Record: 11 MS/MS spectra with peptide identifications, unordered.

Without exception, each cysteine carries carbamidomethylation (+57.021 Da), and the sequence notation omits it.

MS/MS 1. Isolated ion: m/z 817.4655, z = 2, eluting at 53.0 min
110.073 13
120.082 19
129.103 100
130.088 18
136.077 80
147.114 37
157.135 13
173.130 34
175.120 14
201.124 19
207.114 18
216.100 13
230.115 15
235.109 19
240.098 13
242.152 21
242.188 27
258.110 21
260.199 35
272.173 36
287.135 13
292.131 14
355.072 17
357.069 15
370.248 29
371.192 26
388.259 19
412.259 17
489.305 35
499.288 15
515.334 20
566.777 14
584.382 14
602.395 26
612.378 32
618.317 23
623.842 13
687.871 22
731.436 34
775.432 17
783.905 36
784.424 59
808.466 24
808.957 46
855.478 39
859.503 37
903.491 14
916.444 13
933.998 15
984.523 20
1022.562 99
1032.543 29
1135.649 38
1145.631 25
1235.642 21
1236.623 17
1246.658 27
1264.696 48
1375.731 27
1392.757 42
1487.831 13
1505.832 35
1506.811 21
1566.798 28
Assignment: KLQEIYQELTQLK 99%
PTMs: none | Mass error: +4.8 ppm
Peaks accounted for: y1 (147.114); y2 (260.199); y3 (388.259); y4 (489.305); y5 (602.395); y6 (731.436); y7 (859.503); y8 (1022.562); y9 (1135.649); y10 (1264.696); y11 (1392.757); y12 (1505.832); b2 (242.188); b3 (370.248); b4 (499.288); b5 (612.378); b6 (775.432); b7 (903.491); b8 (1032.543); b9 (1145.631); b10 (1246.658); b10^2 (623.842); b11^2 (687.871); b12 (1487.831); y1-H2O (129.103); y1-NH3 (130.088); y5-H2O (584.382); y11-NH3 (1375.731); prec-H2O^2 (808.466); prec-NH3^2 (808.957); internal TQ (230.115); internal QE-H2O (240.098); internal LQ (242.152); internal QE (258.110); internal YQ (292.131); internal LQE (371.192); immonium Y (136.077)

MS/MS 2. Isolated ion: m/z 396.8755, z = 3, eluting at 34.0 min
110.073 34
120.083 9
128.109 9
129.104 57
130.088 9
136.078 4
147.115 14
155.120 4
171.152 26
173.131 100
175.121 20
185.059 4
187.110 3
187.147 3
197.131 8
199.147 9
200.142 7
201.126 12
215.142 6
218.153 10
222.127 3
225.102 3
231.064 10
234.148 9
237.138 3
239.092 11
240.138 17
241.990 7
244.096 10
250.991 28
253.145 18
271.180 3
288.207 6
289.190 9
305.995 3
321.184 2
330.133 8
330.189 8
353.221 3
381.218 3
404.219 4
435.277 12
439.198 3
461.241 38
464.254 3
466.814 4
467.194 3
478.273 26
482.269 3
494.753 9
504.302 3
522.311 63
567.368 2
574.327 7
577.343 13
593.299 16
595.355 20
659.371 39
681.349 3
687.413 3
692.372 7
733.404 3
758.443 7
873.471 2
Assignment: TVDDVHSFIR 99%
PTMs: none | Mass error: +9.4 ppm | Protein: Sterile alpha motif domain-containing protein 7 (SAMD7, Q7Z3H4)
Peaks accounted for: y1 (175.121); y2 (288.207); y3 (435.277); y4 (522.311); y5 (659.371); y5^2 (330.189); y6 (758.443); y7 (873.471); y8^2 (494.753); b2 (201.126); y2-NH3 (271.180); y4-H2O (504.302); y4-NH3^2 (253.145); y5-H2O^2 (321.184); a2 (173.131); internal HS (225.102); internal DD (231.064); internal VH (237.138); internal VDD (330.133); internal DVHS (439.198); internal DDVH (467.194); immonium H (110.073); immonium F (120.083)

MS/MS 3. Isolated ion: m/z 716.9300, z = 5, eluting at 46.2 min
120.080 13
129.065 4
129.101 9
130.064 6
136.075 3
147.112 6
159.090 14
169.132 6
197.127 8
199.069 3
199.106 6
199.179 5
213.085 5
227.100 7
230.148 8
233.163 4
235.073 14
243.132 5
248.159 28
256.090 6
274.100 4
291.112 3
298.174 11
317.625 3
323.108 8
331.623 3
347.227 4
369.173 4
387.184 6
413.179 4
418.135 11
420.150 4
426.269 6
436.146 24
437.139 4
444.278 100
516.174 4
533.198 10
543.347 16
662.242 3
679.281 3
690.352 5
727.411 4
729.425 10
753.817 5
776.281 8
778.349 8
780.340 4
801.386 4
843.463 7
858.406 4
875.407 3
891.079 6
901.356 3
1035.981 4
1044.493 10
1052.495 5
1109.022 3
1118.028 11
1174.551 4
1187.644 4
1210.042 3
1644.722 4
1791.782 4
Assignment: M(+15.99)SSNPEGGAGSELIFGGYDHSHFSGSLNWVPVTK 90%
PTMs: oxidation on M1 | Mass error: -6.4 ppm | Protein: Cathepsin E (CTSE, P14091)
Peaks accounted for: y1 (147.112); y2 (248.159); y3 (347.227); y4 (444.278); y5 (543.347); y6 (729.425); y7 (843.463); y19^2 (1044.493); y20^2 (1118.028); b2 (235.073); b4 (436.146); b5 (533.198); b6 (662.242); b8 (776.281); y1-H2O (129.101); y2-H2O (230.148); y4-H2O (426.269); y19-NH3^2 (1035.981); y20-H2O^2 (1109.022); b4-H2O (418.135); b5-NH3 (516.174); internal GA (129.065); internal VP-CO (169.132); internal VP (197.127); internal PE-CO (199.106); internal PE (227.100); internal EL (243.132); internal GSE-H2O (256.090); internal GSE (274.100); internal PVT (298.174); internal GSEL (387.184); immonium F (120.080); immonium Y (136.075); immonium W (159.090)

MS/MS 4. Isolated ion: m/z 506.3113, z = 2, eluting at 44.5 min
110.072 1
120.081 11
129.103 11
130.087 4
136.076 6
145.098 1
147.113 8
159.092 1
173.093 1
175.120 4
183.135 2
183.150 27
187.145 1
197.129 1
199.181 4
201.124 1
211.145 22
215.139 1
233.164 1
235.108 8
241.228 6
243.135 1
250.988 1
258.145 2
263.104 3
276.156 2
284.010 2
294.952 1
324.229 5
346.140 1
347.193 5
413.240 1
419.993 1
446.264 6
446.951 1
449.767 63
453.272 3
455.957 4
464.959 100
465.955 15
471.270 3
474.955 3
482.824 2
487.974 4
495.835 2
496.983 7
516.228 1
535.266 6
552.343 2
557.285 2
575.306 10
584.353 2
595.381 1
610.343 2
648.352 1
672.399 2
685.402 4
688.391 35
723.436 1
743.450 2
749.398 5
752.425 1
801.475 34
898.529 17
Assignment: LPLLEVAEK 99%
PTMs: none | Mass error: +6.8 ppm | Protein: Olfactomedin-like protein 3 (OLFML3, Q9NRN5)
Peaks accounted for: y1 (147.113); y2 (276.156); y3 (347.193); y4 (446.264); y5 (575.306); y6 (688.391); y7 (801.475); y8 (898.529); y8^2 (449.767); b2 (211.145); b3 (324.229); y1-H2O (129.103); y1-NH3 (130.087); y2-H2O (258.145); a2 (183.150); internal LE-CO (215.139); internal LE (243.135); internal LEVA (413.240); internal PLLE (453.272); internal PLLEV (552.343)

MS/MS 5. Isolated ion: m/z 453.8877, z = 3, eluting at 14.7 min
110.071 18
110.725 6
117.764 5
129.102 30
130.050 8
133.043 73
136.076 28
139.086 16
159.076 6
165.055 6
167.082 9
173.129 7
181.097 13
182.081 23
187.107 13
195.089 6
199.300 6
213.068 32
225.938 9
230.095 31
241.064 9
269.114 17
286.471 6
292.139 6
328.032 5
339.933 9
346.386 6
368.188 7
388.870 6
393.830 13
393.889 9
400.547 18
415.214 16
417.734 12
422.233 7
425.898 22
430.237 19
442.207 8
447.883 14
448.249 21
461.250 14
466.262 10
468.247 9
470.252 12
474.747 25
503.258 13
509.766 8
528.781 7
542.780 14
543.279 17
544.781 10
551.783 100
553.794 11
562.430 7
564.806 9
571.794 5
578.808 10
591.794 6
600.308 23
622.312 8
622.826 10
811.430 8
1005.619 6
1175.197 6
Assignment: CPPGHNTKKASY 99%
PTMs: only the fixed ones | Mass error: +0.8 ppm | Protein: Decorin (DCN, P07585)
Peaks accounted for: y1 (182.081); y2 (269.114); y4 (468.247); y7 (811.430); y8^2 (474.747); y9^2 (503.258); y10^2 (551.783); y11^2 (600.308); y10-H2O^2 (542.780); y10-NH3^2 (543.279); y11-NH3^2 (591.794); a1 (133.043); a2 (230.095); prec-H2O^3 (447.883); internal AS (159.076); internal GH (195.089); internal PGH (292.139); immonium H (110.071); immonium Y (136.076)

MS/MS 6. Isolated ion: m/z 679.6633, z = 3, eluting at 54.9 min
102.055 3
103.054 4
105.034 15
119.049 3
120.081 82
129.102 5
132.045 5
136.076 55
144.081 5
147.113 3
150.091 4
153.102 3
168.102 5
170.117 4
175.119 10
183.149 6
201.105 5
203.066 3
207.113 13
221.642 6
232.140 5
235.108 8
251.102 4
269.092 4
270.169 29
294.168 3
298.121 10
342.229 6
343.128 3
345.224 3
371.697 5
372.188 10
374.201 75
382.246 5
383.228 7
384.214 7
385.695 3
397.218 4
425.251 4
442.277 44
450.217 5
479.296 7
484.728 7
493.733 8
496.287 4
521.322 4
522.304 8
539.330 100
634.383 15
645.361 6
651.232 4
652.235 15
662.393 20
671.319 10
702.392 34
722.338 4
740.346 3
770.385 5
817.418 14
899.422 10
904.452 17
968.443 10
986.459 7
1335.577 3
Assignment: PGKPMCVESFSDYPPLGR 90%
PTMs: only the fixed ones | Mass error: +9.1 ppm
Peaks accounted for: y1 (175.119); y2 (232.140); y3 (345.224); y4 (442.277); y4^2 (221.642); y5 (539.330); y5^2 (270.169); y6 (702.392); y7 (817.418); y8 (904.452); b8 (899.422); b12 (1335.577); y4-NH3 (425.251); y5-NH3 (522.304); b9-H2O (968.443); internal SD (203.066); internal SF-CO (207.113); internal SF (235.108); immonium E (102.055); immonium F (120.081); immonium Y (136.076)

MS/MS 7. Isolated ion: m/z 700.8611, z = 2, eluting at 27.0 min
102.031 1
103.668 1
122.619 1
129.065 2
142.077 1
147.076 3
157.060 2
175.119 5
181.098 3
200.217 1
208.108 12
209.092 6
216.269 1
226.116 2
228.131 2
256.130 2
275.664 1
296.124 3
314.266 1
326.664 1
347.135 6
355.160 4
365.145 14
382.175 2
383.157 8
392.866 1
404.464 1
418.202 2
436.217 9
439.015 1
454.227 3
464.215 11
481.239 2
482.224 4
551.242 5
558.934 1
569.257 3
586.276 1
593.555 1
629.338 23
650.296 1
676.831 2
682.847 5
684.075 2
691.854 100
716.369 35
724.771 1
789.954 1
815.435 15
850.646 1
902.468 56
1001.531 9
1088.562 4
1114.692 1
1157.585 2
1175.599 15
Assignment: QPSSVSVSPGQTAR 99%
PTMs: none | Mass error: +1.5 ppm | Protein: Immunoglobulin lambda variable 3-27 (IGLV3-27, P01718)
Peaks accounted for: y1 (175.119); y6 (629.338); y7 (716.369); y8 (815.435); y9 (902.468); y10 (1001.531); y11 (1088.562); y12 (1175.599); b2 (226.116); b6 (586.276); y12-H2O (1157.585); b2-H2O (208.108); b2-NH3 (209.092); b3-NH3 (296.124); b4-H2O (382.175); b4-NH3 (383.157); b5-H2O (481.239); b5-NH3 (482.224); b6-NH3 (569.257); prec-H2O^2 (691.854)

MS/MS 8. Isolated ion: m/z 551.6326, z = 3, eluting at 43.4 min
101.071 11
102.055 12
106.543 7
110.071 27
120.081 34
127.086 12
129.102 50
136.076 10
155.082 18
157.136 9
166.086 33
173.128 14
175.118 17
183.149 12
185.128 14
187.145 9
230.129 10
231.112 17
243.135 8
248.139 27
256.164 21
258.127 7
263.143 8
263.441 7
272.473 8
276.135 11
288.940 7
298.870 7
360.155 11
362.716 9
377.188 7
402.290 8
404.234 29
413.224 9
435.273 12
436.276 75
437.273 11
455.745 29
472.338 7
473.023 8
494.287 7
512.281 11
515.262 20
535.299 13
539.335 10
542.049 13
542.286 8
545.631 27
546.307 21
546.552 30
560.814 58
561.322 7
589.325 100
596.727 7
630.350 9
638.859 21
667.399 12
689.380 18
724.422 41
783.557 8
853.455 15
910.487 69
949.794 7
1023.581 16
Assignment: QFTVGPLGEGGAHKVR 99%
PTMs: none | Mass error: -2.1 ppm
Peaks accounted for: y1 (175.118); y3 (402.290); y4 (539.335); y6 (667.399); y7 (724.422); y7^2 (362.716); y8 (853.455); y9 (910.487); y9^2 (455.745); y10 (1023.581); y10^2 (512.281); y11^2 (560.814); y12^2 (589.325); y13^2 (638.859); y14^2 (689.380); b2 (276.135); b3 (377.188); y13-NH3^2 (630.350); b2-H2O (258.127); b3-NH3 (360.155); b5-H2O (515.262); a1 (101.071); a2 (248.139); prec-H2O^3 (545.631); internal GP-CO (127.086); internal GP (155.082); immonium E (102.055); immonium H (110.071); immonium F (120.081)

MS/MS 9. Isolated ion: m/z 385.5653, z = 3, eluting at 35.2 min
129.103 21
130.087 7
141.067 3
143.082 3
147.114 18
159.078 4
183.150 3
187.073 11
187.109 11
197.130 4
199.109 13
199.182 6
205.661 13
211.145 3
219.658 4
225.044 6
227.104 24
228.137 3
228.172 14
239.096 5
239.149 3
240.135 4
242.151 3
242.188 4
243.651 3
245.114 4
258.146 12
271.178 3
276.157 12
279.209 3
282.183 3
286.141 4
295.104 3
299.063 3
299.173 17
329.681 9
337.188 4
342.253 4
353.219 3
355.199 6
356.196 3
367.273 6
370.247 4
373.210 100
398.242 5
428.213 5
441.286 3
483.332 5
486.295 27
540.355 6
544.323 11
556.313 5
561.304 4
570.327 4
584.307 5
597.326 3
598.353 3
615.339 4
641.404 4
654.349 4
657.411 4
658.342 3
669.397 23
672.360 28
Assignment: LKAAVGELPEK 99%
PTMs: none | Mass error: +2.9 ppm
Peaks accounted for: y1 (147.114); y2 (276.157); y3 (373.210); y3^2 (187.109); y4 (486.295); y4^2 (243.651); y5 (615.339); y6 (672.360); b2 (242.188); b5 (483.332); b6 (540.355); b7 (669.397); y1-H2O (129.103); y1-NH3 (130.087); y2-H2O (258.146); y3-H2O (355.199); y5-H2O (597.326); y6-H2O (654.349); a7 (641.404); internal AA (143.082); internal GE-CO (159.078); internal LP-CO (183.150); internal GE (187.073); internal PE-CO (199.109); internal LP (211.145); internal PE (227.104); internal AVG (228.137); internal AAV (242.151); internal KAA (271.178); internal VGE (286.141); internal AAVG (299.173); internal KAAV (370.247)

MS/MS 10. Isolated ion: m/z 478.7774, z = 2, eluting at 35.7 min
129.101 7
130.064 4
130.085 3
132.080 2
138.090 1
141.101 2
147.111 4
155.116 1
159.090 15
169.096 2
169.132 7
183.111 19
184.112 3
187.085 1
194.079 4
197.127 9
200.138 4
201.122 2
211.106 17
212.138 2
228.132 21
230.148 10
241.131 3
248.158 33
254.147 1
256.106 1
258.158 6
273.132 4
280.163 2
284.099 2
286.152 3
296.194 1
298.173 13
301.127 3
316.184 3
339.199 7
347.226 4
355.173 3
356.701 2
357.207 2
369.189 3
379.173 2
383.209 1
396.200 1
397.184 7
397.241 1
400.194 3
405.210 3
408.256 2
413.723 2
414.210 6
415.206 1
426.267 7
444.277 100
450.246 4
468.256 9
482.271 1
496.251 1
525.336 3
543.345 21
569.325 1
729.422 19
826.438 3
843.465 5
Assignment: LNWVPVTK 99%
PTMs: none | Mass error: -9.2 ppm | Protein: Cathepsin E (CTSE, P14091)
Peaks accounted for: y1 (147.111); y2 (248.158); y3 (347.226); y4 (444.277); y5 (543.345); y6 (729.422); y7 (843.465); b2 (228.132); b3 (414.210); y1-H2O (129.101); y1-NH3 (130.085); y2-H2O (230.148); y4-H2O (426.267); y5-H2O (525.336); y6-NH3^2 (356.701); y7-NH3 (826.438); y7-NH3^2 (413.723); b2-NH3 (211.106); b3-H2O (396.200); b3-NH3 (397.184); b4-NH3 (496.251); a2 (200.138); internal VP-CO (169.132); internal VT-H2O (183.111); internal VP (197.127); internal VT (201.122); internal WV-CO (258.158); internal NW-CO (273.132); internal PVT-H2O (280.163); internal WV (286.152); internal VPV (296.194); internal PVT (298.173); internal NW (301.127); internal VPVT (397.241); internal NWV (400.194); internal WVPV (482.271); immonium W (159.090); internal VT-H2O M+1 (184.112)

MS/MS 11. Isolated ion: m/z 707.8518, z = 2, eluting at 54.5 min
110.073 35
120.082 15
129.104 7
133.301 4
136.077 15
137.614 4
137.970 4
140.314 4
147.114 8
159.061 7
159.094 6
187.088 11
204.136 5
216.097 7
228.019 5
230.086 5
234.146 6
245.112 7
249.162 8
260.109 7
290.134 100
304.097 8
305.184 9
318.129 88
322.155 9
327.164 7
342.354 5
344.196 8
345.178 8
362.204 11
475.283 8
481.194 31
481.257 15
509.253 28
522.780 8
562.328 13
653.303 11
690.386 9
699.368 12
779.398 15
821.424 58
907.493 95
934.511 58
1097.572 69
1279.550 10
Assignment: MWYIMQSIQSK 99%
PTMs: none | Mass error: +7.5 ppm | Protein: Ankyrin repeat and SOCS box protein 8 (ASB8, Q9H765)
Peaks accounted for: y1 (147.114); y2 (234.146); y3 (362.204); y5 (562.328); y6 (690.386); y7 (821.424); y8 (934.511); y9 (1097.572); b2 (318.129); b3 (481.194); y1-H2O (129.104); y3-H2O (344.196); y3-NH3 (345.178); a2 (290.134); internal QS (216.097); internal MQ (260.109); immonium Y (136.077); immonium W (159.094)

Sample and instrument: The sample was prepared from Homo sapiens. Which fragmentation method? HCD.